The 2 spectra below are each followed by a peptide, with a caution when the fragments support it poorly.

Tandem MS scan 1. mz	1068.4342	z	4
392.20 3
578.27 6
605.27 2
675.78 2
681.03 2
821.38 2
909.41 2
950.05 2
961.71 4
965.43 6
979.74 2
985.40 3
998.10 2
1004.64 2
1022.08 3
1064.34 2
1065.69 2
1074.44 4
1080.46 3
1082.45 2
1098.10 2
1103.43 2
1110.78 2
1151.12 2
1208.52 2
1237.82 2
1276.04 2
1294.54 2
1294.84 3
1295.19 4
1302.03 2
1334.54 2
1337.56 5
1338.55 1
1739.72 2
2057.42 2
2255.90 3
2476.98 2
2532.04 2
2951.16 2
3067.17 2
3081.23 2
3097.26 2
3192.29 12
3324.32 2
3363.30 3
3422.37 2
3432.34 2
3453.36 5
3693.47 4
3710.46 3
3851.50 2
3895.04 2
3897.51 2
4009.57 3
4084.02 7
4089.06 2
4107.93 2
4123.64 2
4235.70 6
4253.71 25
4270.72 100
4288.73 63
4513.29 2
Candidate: FFTSHN(-nh3)GMQFSTWDNDNDKFEGNC(cam)AEQDGSGWWMNK
Est. probability: 10%
Other contenders: FFTSHNGMQFSTWDN(-nh3)DNDKFEGNC(cam)AEQDGSGWWMNK, 10%; FFTSHNGMQFSTWDNDN(-nh3)DKFEGNC(cam)AEQDGSGWWMNK, 10%; FFTSHNGMQ(-nh3)FSTWDNDNDKFEGNC(cam)AEQDGSGWWMNK, 5%
Fragment matches, taking the likeliest candidate: y3 392.20, y4 578.27, y6 821.38, y8 965.43, y9 1080.46, y10 1208.52, y11 1337.56, y15 1739.72, y35 4123.64, b19 2255.90, b21 2532.04, b29 3363.30, b32 3693.47, b12-18(2+) 675.78, b30-18 3432.34, p 4270.72

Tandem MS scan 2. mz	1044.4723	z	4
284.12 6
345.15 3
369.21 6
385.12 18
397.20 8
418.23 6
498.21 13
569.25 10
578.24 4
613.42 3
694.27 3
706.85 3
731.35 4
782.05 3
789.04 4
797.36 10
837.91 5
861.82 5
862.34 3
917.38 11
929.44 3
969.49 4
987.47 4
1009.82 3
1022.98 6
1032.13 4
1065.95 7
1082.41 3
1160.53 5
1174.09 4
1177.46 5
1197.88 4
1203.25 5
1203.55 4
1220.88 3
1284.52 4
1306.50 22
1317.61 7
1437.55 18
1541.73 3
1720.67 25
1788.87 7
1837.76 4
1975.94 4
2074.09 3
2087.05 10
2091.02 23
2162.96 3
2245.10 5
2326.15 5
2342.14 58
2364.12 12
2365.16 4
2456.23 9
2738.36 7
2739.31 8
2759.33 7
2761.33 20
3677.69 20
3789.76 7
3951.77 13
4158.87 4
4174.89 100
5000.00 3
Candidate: SHC(cam)IAEVENDEMPADLPSLAADFVESKDVC(cam)KNYAEAK, carrying a sodium ion in place of a proton (+21.982 Da) at an undetermined site
Est. probability: 40%
Other contenders: none found
Fragment matches: y4 418.23, y12(2+) 706.85, y13 1541.73, y17(2+) 987.47, y18(2+) 1022.98, y20 2245.10, y21 2342.14, y25 2738.36, y33 3677.69, y35(3+) 1317.61, b3 385.12, b4 498.21, b5 569.25, b7 797.36, b10 1177.46, b11 1306.50, b12 1437.55, b15 1720.67, b16(2+) 917.38, b19(2+) 1065.95, p 4174.89

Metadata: Biological source: Homo sapiens. Digestion of the proteins employed trypsin. Analysis was carried out on timsTOF Pro. Note that fragments of known charge are reported as if singly charged.